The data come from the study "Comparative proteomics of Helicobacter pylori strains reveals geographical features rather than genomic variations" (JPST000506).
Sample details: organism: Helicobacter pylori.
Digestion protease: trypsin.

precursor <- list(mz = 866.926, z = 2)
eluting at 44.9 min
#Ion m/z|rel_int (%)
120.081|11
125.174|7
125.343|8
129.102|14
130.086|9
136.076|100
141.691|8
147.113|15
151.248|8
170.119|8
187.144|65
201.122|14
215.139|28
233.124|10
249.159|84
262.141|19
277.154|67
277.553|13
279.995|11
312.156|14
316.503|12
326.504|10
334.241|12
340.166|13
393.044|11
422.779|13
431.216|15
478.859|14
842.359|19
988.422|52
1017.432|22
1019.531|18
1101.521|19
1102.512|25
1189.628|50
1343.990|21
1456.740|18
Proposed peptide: LYLNGAIFSTEDFDK
Match confidence: very likely
Share of listed intensity explained: 50%; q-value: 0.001; Order not fixed by the main ion series: L1-Y2, L3-A6, F8-F13
Marked peaks: 136.076 (immonium Y), 249.159 (a2), 277.154 (b2), 988.422 (y8), 1102.512 (y9 iso1), 262.141 (y2), 1101.521 (y9), 1456.740 (y13), 147.113 (y1), 129.102 (y1-H2O), 120.081 (immonium F), 130.086 (y1-NH3)